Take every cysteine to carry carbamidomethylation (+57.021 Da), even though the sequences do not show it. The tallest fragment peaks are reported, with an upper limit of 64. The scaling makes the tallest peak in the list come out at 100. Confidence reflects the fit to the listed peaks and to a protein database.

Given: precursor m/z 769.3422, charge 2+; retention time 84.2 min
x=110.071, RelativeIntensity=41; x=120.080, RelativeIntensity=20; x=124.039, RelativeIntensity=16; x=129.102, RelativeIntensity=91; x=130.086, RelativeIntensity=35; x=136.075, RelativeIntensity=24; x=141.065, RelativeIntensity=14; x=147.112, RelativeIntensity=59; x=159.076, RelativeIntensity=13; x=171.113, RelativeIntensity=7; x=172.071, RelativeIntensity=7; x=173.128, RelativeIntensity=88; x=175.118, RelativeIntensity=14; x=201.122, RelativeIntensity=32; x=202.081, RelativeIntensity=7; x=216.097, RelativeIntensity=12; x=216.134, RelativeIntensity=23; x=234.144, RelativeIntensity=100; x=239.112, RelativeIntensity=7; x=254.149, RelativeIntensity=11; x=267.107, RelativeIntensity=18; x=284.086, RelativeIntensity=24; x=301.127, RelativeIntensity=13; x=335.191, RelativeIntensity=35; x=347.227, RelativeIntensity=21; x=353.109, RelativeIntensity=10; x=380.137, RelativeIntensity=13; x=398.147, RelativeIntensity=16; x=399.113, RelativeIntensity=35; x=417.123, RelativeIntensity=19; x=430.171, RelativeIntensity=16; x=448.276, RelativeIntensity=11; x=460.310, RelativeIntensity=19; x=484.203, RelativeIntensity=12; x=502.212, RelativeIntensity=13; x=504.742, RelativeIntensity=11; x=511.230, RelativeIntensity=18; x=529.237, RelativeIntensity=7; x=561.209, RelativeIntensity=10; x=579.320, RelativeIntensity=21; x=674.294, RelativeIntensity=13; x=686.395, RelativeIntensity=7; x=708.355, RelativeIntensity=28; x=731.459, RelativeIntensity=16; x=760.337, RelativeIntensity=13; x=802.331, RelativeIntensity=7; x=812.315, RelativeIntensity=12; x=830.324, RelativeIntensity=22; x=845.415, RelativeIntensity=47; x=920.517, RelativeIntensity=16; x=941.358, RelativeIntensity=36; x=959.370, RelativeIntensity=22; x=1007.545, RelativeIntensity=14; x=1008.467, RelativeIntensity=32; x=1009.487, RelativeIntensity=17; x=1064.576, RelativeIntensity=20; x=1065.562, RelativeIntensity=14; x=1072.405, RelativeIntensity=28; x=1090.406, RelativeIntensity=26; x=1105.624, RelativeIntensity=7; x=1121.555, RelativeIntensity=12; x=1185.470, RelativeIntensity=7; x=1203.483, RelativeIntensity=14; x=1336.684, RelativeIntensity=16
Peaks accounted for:
- 147.112: y1
- 234.144: y2
- 335.191: y3
- 448.276: y4
- 579.320: y5
- 708.355: y6
- 845.415: y7
- 1008.467: y8
- 504.742: y8++
- 1121.555: y9
- 417.123: b4
- 830.324: b7
- 959.370: b8
- 1090.406: b9
- 1203.483: b10
- 129.102: y1-H2O
- 130.086: y1-NH3
- 216.134: y2-H2O
- 284.086: b3-H2O
- 399.113: b4-H2O
- 812.315: b7-H2O
- 941.358: b8-H2O
- 1072.405: b9-H2O
- 1185.470: b10-H2O
- 159.076: a2
- 802.331: a7
- 760.337: precursor-H2O++
- 239.112: internal HE-CO
- 267.107: internal HE
- 301.127: internal YH
- 380.137: internal HEM-H2O
- 398.147: internal HEM
- 430.171: internal YHE
- 511.230: internal HEMI
- 529.237: internal DLYH
- 561.209: internal YHEM
- 110.071: Imm-H
- 136.075: Imm-Y
Top candidate: EGN(deam)DLYHEMITSK
Certainty: 0.95
Modifications: deamidation on N3; Formula: C65H100N16O25S; Precursor error: -4.4 ppm; Matched intensity: 69%; Measured neutral mass: 1536.670 Da; Order not shown by the fragments: E1-D4

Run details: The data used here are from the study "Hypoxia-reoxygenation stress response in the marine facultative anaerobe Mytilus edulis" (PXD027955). The sample was sourced from Mytilus edulis. Sample conditions: material: digestive gland mitochondria; extract: phosphoprotein enrichment; treatment: hypoxia-reoxygenation (10 min anoxia, 15 min reoxygenation). enzyme=trypsin. The data come from Q Exactive.